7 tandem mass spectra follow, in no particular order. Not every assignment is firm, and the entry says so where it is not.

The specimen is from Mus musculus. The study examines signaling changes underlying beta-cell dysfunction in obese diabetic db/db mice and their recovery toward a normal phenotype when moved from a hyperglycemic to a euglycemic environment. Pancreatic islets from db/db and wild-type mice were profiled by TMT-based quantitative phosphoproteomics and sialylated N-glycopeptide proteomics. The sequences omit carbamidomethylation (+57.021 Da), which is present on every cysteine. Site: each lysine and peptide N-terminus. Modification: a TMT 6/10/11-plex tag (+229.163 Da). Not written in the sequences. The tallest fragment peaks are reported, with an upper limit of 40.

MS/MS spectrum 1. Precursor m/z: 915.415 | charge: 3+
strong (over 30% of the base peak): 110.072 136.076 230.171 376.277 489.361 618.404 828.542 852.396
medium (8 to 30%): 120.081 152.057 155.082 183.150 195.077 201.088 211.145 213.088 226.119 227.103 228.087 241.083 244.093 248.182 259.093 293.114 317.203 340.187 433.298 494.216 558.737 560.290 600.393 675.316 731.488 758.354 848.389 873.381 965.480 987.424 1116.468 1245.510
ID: SGGEDT(ph)DNEEAEEENPLEIK picked at isotope +1 (confidence 0.99)
Molecular formula: C104[13C]8H178N25[15N]2O50P; Backbone bonds with an ion: 8 of 19
Fragment annotation: 230.17 [cleaved tag] | 376.28 [y1] | 489.36 [y2] | 618.40 [y3] | 828.54 [y5] | 675.32 [b5] | 873.38 [b7-H3PO4] | 560.29 [b4] | 987.42 [b8-H3PO4] | 340.19 [internal PLE] | 731.49 [y4] | 1245.51 [b10-H3PO4] | 600.39 [y3-H2O] | 758.35 [b6-H3PO4] | 244.09 [internal GGE] | 1116.47 [b9-H3PO4] | 317.20 [b1]

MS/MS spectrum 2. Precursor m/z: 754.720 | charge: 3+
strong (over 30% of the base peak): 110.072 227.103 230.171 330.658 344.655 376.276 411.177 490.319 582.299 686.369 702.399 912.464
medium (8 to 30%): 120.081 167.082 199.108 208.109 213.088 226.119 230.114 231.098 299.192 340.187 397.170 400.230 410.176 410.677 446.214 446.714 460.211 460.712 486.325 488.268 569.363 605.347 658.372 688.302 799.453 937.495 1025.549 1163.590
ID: SNGPTPELLASS(ph)PPDNK (confidence 0.75) / SNGPTPELLAS(ph)SPPDNK (confidence 0.25)
Fragment annotation (top candidate): 230.17 [cleaved tag] | 912.46 [b7] | 686.37 [b5] | 702.40 [y4] | 490.32 [y2] | 376.28 [y1] | 1025.55 [b8] | 400.23 [y5++] | 799.45 [y5] | 605.35 [y3] | 488.27 [b3] | 340.19 [internal PEL] | 658.37 [a5]

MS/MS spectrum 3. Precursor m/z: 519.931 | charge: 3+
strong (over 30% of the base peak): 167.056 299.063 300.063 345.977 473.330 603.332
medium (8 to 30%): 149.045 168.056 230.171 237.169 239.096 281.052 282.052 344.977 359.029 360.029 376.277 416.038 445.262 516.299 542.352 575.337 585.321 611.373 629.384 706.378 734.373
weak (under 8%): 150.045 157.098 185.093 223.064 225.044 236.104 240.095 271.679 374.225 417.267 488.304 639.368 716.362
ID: SGAASMPSS(ph)PK (confidence 0.95)
Molecular formula: C57[13C]8H111N14[15N]2O23PS; Backbone bonds with an ion: 7 of 10
Fragment annotation: 603.33 [b5] | 473.33 [y2] | 516.30 [b4] | 230.17 [cleaved tag] | 376.28 [y1] | 585.32 [b5-H2O] | 445.26 [b3] | 575.34 [a5] | 542.35 [y3-H3PO4] | 237.17 [y2++] | 706.38 [a6] | 734.37 [b6] | 629.38 [y4-H3PO4] | 271.68 [y3-H3PO4++] | 488.30 [a4] | 417.27 [a3] | 374.23 [b2] | 716.36 [b6-H2O]

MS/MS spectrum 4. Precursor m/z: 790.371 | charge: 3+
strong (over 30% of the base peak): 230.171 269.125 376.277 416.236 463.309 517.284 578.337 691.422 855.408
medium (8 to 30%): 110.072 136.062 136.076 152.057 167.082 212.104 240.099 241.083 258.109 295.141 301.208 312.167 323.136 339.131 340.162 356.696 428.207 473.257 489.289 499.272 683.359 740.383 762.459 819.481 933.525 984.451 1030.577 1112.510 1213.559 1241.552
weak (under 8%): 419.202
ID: ADTPS(ph)GDEQEPNGALDSK (confidence 0.95)
Molecular formula: C89[13C]8H156N23[15N]2O41P; Backbone bonds with an ion: 11 of 17
Fragment annotation: 463.31 [y2] | 416.24 [b2] | 517.28 [b3] | 230.17 [cleaved tag] | 578.34 [y3] | 855.41 [b7-H3PO4] | 691.42 [y4] | 376.28 [y1] | 269.13 [internal PNG] | 212.10 [internal PN] | 1030.58 [y8] | 819.48 [y6] | 984.45 [b8-H3PO4] | 489.29 [a3] | 240.10 [internal EQ-H2O] | 1241.55 [b10-H3PO4] | 1112.51 [b9-H3PO4] | 340.16 [internal PNGA] | 933.53 [y7] | 762.46 [y5] | 740.38 [b6-H3PO4] | 301.21 [b1] | 683.36 [b5-H3PO4] | 258.11 [internal EQ] | 499.27 [b3-H2O]

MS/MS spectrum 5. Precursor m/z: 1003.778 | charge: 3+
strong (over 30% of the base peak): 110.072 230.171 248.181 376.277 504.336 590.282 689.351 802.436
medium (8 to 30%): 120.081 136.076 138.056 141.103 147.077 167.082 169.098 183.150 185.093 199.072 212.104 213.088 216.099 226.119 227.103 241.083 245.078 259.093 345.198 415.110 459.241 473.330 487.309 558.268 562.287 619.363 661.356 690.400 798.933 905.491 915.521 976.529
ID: DNMVLIDS(ph)DDESDSGMASQADQK (confidence 0.65) / DNMVLIDSDDES(ph)DSGMASQADQK (confidence 0.20) / DNMVLIDSDDESDS(ph)GMASQADQK (confidence 0.15)
Fragment annotation (top candidate): 230.17 [cleaved tag] | 689.35 [b4] | 376.28 [y1] | 802.44 [b5] | 590.28 [b3] | 504.34 [y2] | 459.24 [b2] | 915.52 [b6] | 690.40 [y4] | 562.29 [a3] | 619.36 [y3] | 661.36 [a4] | 487.31 [y2-NH3] | 905.49 [y6] | 345.20 [b1] | 245.08 [internal DE] | 976.53 [y7] | 216.10 [internal SQ]

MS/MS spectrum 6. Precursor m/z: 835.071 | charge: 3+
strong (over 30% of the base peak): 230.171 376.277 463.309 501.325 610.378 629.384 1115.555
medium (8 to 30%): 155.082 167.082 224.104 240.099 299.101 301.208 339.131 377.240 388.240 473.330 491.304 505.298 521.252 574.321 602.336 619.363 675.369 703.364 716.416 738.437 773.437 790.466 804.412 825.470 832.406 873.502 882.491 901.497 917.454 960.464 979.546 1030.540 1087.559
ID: unknown

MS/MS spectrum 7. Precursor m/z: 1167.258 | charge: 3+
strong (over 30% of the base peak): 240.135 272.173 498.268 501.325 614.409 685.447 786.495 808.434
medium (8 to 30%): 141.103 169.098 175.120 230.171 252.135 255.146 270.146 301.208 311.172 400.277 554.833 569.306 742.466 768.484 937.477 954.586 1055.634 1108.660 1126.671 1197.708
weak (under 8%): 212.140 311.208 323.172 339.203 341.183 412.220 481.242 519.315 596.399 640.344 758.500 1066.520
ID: AVTIATPATAAPAAVSAATTTS(ph)AQEEPAAAPEPR (confidence 0.30) / AVTIATPATAAPAAVS(ph)AATTTSAQEEPAAAPEPR (confidence 0.25) / AVTIATPATAAPAAVSAAT(ph)TTSAQEEPAAAPEPR (confidence 0.15) / AVTIATPATAAPAAVSAATTT(ph)SAQEEPAAAPEPR (confidence 0.15)
Fragment annotation (top candidate): 786.50 [b6] | 272.17 [y2] | 685.45 [b5] | 808.43 [y8] | 240.14 [internal AAP] | 498.27 [y4] | 614.41 [b4] | 501.33 [b3] | 169.10 [internal PA] | 252.14 [internal ATP-H2O] | 569.31 [y5] | 1197.71 [b11] | 255.15 [y2-NH3] | 400.28 [b2] | 768.48 [b6-H2O] | 230.17 [cleaved tag] | 301.21 [b1] | 175.12 [y1] | 141.10 [internal PA-CO] | 1126.67 [b10] | 937.48 [y9] | 311.17 [internal AAPA] | 954.59 [b8] | 1108.66 [b10-H2O] | 270.15 [internal ATP] | 1055.63 [b9] | 596.40 [b4-H2O] | 481.24 [y4-NH3] | 412.22 [internal PATAA] | 1066.52 [y10] | 339.20 [internal PAAV] | 640.34 [y6] | 758.50 [a6] | 341.18 [internal ATPA]